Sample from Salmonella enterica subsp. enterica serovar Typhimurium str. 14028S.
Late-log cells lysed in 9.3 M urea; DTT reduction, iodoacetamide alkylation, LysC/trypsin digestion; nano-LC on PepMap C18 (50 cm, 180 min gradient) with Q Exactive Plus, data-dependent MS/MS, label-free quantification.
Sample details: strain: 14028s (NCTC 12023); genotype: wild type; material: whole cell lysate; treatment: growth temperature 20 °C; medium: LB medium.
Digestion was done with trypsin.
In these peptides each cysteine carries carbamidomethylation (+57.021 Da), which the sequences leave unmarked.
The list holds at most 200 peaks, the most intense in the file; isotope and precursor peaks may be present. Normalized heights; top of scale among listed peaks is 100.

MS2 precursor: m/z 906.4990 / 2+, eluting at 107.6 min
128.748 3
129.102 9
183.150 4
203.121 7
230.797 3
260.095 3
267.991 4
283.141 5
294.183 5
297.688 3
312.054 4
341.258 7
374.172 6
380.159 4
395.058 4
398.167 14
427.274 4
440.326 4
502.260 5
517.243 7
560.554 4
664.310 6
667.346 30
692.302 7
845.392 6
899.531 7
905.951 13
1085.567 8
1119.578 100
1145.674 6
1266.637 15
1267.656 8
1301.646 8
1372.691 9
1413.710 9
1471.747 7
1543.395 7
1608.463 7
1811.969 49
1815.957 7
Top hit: KLVVATDTAFVPFEFK - 0.90
Share of listed intensity explained: 25%; Backbone bonds with an ion: 7 of 15; Observed mass: 1810.983 Da; Order not fixed by the main ion series: K1-V3, T6-D7, T8-A9, F10-V11, P12-E14, F15-K16
Explained peaks:
* 294.183 = y2
* 667.346 = y5
* 1085.567 = y9
* 1301.646 = y11
* 1372.691 = y12
* 1471.747 = y13
* 341.258 = b3
* 440.326 = b4
* 899.531 = b9
* 1145.674 = b11
* 129.102 = y1-H2O
* 374.172 = internal-PFE